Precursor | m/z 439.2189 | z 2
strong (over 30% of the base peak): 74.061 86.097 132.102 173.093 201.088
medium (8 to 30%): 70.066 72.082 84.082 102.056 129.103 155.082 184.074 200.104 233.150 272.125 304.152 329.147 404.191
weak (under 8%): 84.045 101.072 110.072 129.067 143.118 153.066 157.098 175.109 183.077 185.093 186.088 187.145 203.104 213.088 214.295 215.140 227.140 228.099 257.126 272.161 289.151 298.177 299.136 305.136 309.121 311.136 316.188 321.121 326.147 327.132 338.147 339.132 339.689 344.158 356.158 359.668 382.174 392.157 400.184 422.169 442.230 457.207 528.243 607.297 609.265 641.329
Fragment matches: {"132.102": "y1", "233.150": "y2", "201.088": "b2", "272.125": "b3", "400.184": "b4", "457.207": "b5", "215.140": "y2-H2O", "316.188": "y3-H2O", "183.077": "b2-H2O", "382.174": "b4-H2O", "173.093": "a2", "175.109": "int. TT-CO", "185.093": "int. TT-H2O", "186.088": "int. QG", "200.104": "int. AQ", "203.104": "int. TT", "257.126": "int. AQG", "311.136": "int. EAQ-H2O", "329.147": "int. EAQ", "344.158": "int. AQGS", "74.061": "imm(T)", "84.045": "imm(E-H2O)", "86.097": "imm(L/I)", "101.072": "imm(Q)", "102.056": "imm(E)"}
Interpretation: AEAQGSTTL
Match confidence: almost certain
Chemical formula: C35H60N10O16 | Mass error: +5.0 ppm | Intensity explained: 72% | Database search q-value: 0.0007 | Observed mass: 876.423 Da | Order not fixed by the main ion series: A1-E2, S6-T7

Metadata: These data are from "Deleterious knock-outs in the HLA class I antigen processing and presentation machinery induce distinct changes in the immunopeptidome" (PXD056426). Taxonomy: Homo sapiens. HLA-I complexes immunoprecipitated with cross-linked W6/32 antibody from 10^8 cells, C18 desalting, iRT spike-in; Easy-nLC 1200 with 450 mm C18 column, 120 min gradient, Q Exactive HF-X, DDA Top20 and DIA. The sample: strain: HAP1; material: cultured cells; extract: HLA class I immunopeptides (W6/32 immunoprecipitation). Protease: none. Frag. method: HCD.